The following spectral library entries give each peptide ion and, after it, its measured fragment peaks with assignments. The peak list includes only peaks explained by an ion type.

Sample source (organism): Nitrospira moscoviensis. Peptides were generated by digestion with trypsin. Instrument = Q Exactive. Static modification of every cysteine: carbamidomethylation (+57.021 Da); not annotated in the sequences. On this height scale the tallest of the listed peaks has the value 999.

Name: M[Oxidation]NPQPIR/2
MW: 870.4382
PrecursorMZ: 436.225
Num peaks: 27
70.07 395 imm P
86.10 90 imm L/I
101.07 39 imm Q
104.05 105 imm M
112.09 64 imm R-NH3
120.05 39 a1
158.09 59 y1-NH3
175.12 479 y1
183.15 120 int PI-CO
198.09 212 b2-CH4SO
198.12 58 int PQ-CO
211.14 60 int PI
226.12 207 int PQ
245.06 169 b2-NH3
262.08 276 b2
297.17 29 y5-NH3 2+
305.69 188 y5 2+
342.11 48 b3-NH3
359.14 38 b3
368.23 163 y3-NH3
385.25 745 y3
427.71 96 prec-NH3 2+
495.30 46 y4-H2O
496.29 112 y4-NH3
593.34 32 y5-NH3
610.36 999 y5
724.41 44 y6
Conf.: 99%

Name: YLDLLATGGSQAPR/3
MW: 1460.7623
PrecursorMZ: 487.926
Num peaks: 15
101.07 94 imm Q
136.08 999 imm Y
175.12 278 y1
249.16 277 a2
272.17 86 y2
277.15 122 b2
342.20 154 int LDL
378.19 95 y8-H2O 2+
392.18 244 b3
399.26 78 int LLAT
455.28 86 int LDLL
505.26 140 b4
615.31 173 y6
672.34 211 y7
773.39 85 y8
Conf.: 99%

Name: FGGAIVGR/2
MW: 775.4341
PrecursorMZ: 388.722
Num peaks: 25
72.08 49 imm V
86.10 172 imm L/I
101.07 19 int GA-CO
112.09 13 imm R-NH3
120.08 999 imm F
129.06 11 int GA
158.09 27 y1-NH3
175.12 83 y1
177.10 111 a2
186.09 16 int GGA
205.10 147 b2
215.11 30 y2-NH3
222.65 11 y4 2+
232.14 49 y2
242.15 33 int GAI
262.12 76 b3
299.17 32 int GGAI
305.16 25 a4
314.18 30 y3-NH3
331.21 85 y3
333.15 20 b4
444.29 84 y4
515.33 34 y5
572.35 114 y6
629.37 184 y7
Conf.: 99%